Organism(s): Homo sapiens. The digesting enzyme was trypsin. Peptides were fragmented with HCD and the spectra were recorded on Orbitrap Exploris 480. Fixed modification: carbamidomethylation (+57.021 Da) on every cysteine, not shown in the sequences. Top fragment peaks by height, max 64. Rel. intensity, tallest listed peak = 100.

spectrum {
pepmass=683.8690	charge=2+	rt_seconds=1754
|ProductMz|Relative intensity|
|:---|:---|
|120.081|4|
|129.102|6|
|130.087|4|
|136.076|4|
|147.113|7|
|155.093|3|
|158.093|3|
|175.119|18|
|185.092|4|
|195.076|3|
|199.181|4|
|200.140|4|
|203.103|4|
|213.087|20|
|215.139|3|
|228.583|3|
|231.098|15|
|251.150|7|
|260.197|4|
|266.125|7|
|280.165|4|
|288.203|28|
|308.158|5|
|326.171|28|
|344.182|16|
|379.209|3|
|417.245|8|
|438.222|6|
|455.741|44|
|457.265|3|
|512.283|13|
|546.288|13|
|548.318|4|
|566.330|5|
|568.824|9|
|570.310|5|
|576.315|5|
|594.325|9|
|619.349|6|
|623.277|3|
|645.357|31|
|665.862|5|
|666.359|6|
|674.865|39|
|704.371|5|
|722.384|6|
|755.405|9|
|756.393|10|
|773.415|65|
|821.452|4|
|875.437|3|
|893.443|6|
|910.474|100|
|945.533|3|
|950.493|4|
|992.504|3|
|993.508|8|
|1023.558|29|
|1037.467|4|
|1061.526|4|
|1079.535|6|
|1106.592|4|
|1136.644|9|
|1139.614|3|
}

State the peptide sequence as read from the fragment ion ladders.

The precursor sits at m/z 683.8690 with charge 2+, so the neutral mass is 1365.723 Da.

The y ladder begins at 19.018 (water plus a proton) and is read from the C-terminus:
y1 175.119: +156.101 = R
y2 288.203: +113.084 = L/I
y3 417.245: +129.042 = E
y4 546.288: +129.043 = E
y5 645.357: +99.069 = V
y6 773.415: +128.058 = Q
y7 910.474: +137.059 = H
y8 1023.558: +113.084 = L/I
y9 1136.644: +113.086 = L/I
The whole peptide (MH+) lies 230.09 above the last y ion, matching a gap consistent with E + T

Beginning at a proton (1.007), read the b ions from the N-terminus:
b2 231.098: +230.091 = a gap consistent with E + T, or M + V
b3 344.182: +113.084 = L/I
b4 457.265: +113.083 = L/I
b5 594.325: +137.060 = H
b6 722.384: +128.059 = Q
b7 821.452: +99.068 = V
b8 950.493: +129.041 = E
b9 1079.535: +129.042 = E
Last b -> MH+ - H2O (whole peptide): 269.19 = a gap consistent with L/I + R

The steps fix [230.091 Da]LLHQVEELR, where a mass stands for residues that they leave open. L stands for leucine or isoleucine, which have the same mass.

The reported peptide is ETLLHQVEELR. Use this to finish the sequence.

ET accounts for the 230.091 gap (calc. 230.090).
Whole peptide: calculated 1365.725 Da, measured 1365.723.

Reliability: 0.99
Matched peaks: 158.09 y1-NH3, 175.12 y1, 203.10 a2, 213.09 b2-H2O, 215.14 int(TL), 231.10 b2, 251.15 int(LH), 266.13 int(HQ), 288.20 y2, 326.17 b3-H2O, 344.18 b3, 379.21 int(LHQ), 417.25 y3, 455.74 y7 2+, 457.27 b4, 512.28 y8 2+, 546.29 y4, 566.33 a5, 568.82 y9 2+, 576.32 b5-H2O, 594.33 b5, 619.35 y10 2+, 645.36 y5, 674.87 precursor-H2O 2+, 704.37 b6-H2O, 722.38 b6, 755.41 y6-H2O, 756.39 y6-NH3, 773.42 y6, 821.45 b7, 893.44 y7-NH3, 910.47 y7, 950.49 b8, 1023.56 y8, 1061.53 b9-H2O, 1079.54 b9, 1136.64 y9